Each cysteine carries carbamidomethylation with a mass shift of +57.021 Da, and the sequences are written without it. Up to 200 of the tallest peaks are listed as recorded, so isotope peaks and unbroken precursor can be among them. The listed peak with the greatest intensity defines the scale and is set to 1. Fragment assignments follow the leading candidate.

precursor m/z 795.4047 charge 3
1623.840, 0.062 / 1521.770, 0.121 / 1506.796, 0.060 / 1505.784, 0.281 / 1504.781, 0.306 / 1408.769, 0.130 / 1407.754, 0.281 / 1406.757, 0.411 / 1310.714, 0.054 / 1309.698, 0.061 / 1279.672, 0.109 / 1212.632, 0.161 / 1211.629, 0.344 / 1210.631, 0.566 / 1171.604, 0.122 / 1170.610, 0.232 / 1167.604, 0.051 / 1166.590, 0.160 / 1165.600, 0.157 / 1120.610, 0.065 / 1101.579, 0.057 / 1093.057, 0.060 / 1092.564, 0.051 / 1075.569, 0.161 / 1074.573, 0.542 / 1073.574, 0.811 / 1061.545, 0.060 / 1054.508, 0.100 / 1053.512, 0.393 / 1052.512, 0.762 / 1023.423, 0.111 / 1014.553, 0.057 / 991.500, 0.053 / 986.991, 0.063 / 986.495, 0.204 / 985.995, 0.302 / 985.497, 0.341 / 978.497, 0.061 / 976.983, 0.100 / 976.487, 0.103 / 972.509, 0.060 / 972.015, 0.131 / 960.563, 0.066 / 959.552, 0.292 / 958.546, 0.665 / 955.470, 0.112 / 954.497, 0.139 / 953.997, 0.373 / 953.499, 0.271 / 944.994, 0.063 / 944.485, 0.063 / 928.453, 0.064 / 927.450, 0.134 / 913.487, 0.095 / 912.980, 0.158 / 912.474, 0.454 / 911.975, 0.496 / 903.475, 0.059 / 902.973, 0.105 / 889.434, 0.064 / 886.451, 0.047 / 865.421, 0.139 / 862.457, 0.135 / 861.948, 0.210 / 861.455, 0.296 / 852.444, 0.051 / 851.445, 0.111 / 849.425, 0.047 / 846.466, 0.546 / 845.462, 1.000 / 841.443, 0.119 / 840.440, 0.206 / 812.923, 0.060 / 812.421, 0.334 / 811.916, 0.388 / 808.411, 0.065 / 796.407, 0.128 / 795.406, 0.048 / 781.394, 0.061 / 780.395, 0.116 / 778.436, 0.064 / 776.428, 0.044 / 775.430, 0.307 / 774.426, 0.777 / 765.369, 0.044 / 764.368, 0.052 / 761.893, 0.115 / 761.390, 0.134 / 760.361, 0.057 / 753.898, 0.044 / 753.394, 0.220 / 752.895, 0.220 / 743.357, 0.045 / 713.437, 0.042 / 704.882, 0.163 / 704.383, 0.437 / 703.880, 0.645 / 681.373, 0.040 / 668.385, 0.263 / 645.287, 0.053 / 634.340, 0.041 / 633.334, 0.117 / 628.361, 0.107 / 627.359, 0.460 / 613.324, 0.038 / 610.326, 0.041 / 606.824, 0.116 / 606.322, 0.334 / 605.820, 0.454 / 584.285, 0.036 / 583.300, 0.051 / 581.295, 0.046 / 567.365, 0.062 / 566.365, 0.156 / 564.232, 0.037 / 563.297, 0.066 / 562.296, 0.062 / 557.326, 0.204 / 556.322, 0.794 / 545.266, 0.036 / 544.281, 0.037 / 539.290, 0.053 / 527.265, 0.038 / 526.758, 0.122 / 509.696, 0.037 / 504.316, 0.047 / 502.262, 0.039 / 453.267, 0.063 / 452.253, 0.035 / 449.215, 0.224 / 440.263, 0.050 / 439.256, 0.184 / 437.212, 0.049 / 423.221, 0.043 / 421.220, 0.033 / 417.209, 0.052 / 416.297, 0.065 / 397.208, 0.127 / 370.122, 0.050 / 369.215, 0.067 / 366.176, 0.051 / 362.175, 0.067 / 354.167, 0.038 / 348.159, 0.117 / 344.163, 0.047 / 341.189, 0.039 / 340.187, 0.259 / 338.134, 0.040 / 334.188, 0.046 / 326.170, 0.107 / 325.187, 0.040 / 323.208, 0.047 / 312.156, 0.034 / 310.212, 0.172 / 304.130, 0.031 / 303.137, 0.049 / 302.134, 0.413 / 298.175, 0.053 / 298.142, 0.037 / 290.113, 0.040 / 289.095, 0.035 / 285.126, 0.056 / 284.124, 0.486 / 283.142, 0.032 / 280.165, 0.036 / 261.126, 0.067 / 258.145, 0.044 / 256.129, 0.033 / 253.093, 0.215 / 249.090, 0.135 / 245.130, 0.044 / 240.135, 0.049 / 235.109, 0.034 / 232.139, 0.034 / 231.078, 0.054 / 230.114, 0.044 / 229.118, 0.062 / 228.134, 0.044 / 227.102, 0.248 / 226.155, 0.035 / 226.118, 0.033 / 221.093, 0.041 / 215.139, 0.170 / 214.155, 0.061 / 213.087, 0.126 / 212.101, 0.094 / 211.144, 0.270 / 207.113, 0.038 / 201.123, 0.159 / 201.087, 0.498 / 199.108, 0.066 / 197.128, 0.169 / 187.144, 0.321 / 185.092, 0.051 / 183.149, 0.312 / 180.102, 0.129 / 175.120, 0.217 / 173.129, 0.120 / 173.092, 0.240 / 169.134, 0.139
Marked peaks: 169.134 int PV-CO; 173.092 a2; 173.129 int TV-CO; 175.120 y1; 185.092 int DP-CO; 187.144 int TL-CO; 197.128 int PV; 201.087 b2; 201.123 int TV; 212.101 int PN; 213.087 int DP; 215.139 int TL; 221.093 int M[Oxidation]T-CO; 228.134 int NL; 229.118 int DI; 231.078 int M[Oxidation]T-H2O; 232.139 y2; 249.090 int M[Oxidation]T; 253.093 int HD; 261.126 int LM[Oxidation]; 283.142 int APN; 284.124 b3-H2O; 285.126 b3-H2O isotope; 302.134 b3; 303.137 b3 isotope; 312.156 int DPV; 325.187 int PNL; 334.188 int PVH; 344.163 int TLM[Oxidation]-H2O; 348.159 int M[Oxidation]TV; 362.175 int TLM[Oxidation]; 366.176 int HDI; 397.208 b4-H2O; 437.212 int HDIA; 449.215 int DPVH; 539.290 y5-NH3; 556.322 y5; 557.326 y5 isotope; 562.296 int PVHDI; 605.820 y11^2+; 606.322 y11^2+ isotope; 606.824 y11^2+ 2nd isotope; 610.326 y6-NH3; 627.359 y6; 628.361 y6 isotope; 633.334 int PVHDIA; 634.340 int PVHDIA isotope; 645.287 b6-H2O; 703.880 y13^2+; 704.383 y13^2+ isotope; 704.882 y13^2+ 2nd isotope; 761.390 y14^2+; 761.893 y14^2+ isotope; 774.426 y7; 775.430 y7 isotope; 776.428 y7 2nd isotope; 795.406 prec^3+; 811.916 y15^2+; 812.421 y15^2+ isotope; 812.923 y15^2+ 2nd isotope; 845.462 y8; 846.466 y8 isotope; 861.455 y16^2+; 902.973 y17-H2O^2+; 903.475 y17-H2O^2+ isotope; 911.975 y17^2+; 912.474 y17^2+ isotope; 912.980 y17^2+ 2nd isotope; 913.487 y17^2+ 3rd isotope; 953.499 y18-CH4SO^2+; 953.997 y18-CH4SO^2+ isotope; 954.497 y18-CH4SO^2+ 2nd isotope; 958.546 y9; 959.552 y9 isotope; 960.563 y9 2nd isotope; 976.487 y18-H2O^2+; 976.983 y18-H2O^2+ isotope; 985.497 y18^2+; 985.995 y18^2+ isotope; 986.495 y18^2+ 2nd isotope; 986.991 y18^2+ 3rd isotope; 1073.574 y10; 1074.573 y10 isotope; 1075.569 y10 2nd isotope; 1092.564 y20^2+; 1093.057 y20^2+ isotope; 1210.631 y11; 1211.629 y11 isotope; 1212.632 y11 2nd isotope; 1309.698 y12; 1406.757 y13; 1407.754 y13 isotope; 1408.769 y13 2nd isotope; 1521.770 y14
Potential peptides:
1. AETLM[Oxidation]TVTDPVHDIAFAPNLGR | 99%
Modified residues: oxidation on M5 | Chemical formula: C104H166N28O34S | Calculated monoisotopic mass: 2383.1842 Da | Error: +3.4 ppm | Intensity explained: 67% | Bonds covered: 18 of 21 | Species: Homo sapiens | Precursor neutral mass: 2383.192 Da

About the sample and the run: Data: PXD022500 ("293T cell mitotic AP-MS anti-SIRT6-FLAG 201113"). The sample was prepared from Homo sapiens. Sample details: strain: HEK293T; material: cells; treatment: paclitaxel (mitotic arrest); time: mitosis; medium: DMEM with 10% fetal bovine serum; extract: anti-FLAG immunoprecipitation, in-gel digest. Digestion enzyme: trypsin. Fragmentation was carried out by HCD, with Q Exactive HF as the instrument.